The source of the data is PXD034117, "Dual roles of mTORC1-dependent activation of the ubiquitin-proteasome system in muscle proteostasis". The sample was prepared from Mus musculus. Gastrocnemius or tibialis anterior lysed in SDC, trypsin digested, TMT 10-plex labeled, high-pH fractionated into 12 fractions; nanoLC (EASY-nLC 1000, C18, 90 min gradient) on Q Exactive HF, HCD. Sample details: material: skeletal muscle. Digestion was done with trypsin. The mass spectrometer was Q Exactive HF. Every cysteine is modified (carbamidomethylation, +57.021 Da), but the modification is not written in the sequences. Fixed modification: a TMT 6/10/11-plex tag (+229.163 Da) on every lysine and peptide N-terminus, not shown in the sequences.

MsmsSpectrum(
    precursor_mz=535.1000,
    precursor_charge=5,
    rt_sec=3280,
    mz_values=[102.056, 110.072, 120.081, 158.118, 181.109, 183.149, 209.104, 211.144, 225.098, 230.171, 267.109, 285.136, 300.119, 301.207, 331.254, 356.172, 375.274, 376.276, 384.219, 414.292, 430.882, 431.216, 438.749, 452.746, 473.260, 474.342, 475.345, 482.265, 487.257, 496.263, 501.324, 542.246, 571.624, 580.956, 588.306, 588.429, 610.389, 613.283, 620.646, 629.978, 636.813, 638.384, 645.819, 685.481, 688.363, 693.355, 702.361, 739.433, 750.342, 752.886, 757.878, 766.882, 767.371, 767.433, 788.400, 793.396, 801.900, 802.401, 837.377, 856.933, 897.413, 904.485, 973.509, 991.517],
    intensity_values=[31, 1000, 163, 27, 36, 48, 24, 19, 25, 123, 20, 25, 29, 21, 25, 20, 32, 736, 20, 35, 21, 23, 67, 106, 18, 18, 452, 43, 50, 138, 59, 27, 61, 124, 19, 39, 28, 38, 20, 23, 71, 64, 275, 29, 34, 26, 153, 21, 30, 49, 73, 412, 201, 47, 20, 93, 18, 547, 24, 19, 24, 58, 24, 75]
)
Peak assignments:
| m/z | ion |
|---|---|
| 102.056 | imm(E) |
| 110.072 | imm(H) |
| 120.081 | imm(F) |
| 181.109 | internal-AH-CO |
| 183.149 | internal-PL-CO |
| 209.104 | internal-AH |
| 211.144 | internal-PL |
| 225.098 | internal-SH |
| 230.171 | intact tag |
| 267.109 | internal-HE |
| 285.136 | internal-HF |
| 300.119 | internal-PSD |
| 301.207 | b1 |
| 356.172 | internal-AHF |
| 376.276 | y1 |
| 384.219 | b5 2+ |
| 414.292 | b2 |
| 430.882 | b10 3+ |
| 431.216 | b10 3+ iso1 |
| 452.746 | b6 2+ |
| 475.345 | y2 |
| 487.257 | b7-H2O 2+ |
| 496.263 | b7 2+ |
| 501.324 | b3 |
| 542.246 | internal-PSDLE |
| 580.956 | b14 3+ |
| 588.306 | b9 2+ |
| 588.429 | y3 |
| 610.389 | a4 |
| 613.283 | internal-PSDLEA |
| 629.978 | b15 3+ |
| 636.813 | b10-H2O 2+ |
| 638.384 | b4 |
| 645.819 | b10 2+ |
| 685.481 | y4 |
| 693.355 | b11-H2O 2+ |
| 702.361 | b11 2+ |
| 739.433 | a5 |
| 757.878 | b12-H2O 2+ |
| 766.882 | b12 2+ |
| 767.433 | b5 |
| 793.396 | b13-H2O 2+ |
| 802.401 | b13 2+ |
| 904.485 | b6 |
| 973.509 | b7-H2O |
| 991.517 | b7 |
Candidate: AISHEHSPSDLEAHFVPLVK (0.99)
Chemical formula: C116[13C]8H193N29[15N]2O34 | Precursor mass error: +3.8 ppm | Explained intensity: 88% | Bond coverage: 18 of 19 | Source protein: Serine/threonine-protein phosphatase 2A 65 kDa regulatory subunit A alpha isoform (Ppp2r1a, Q76MZ3) | Residues: 114-133 | Neutral mass: 2670.464 Da | Residues the ladder does not order: P8-S9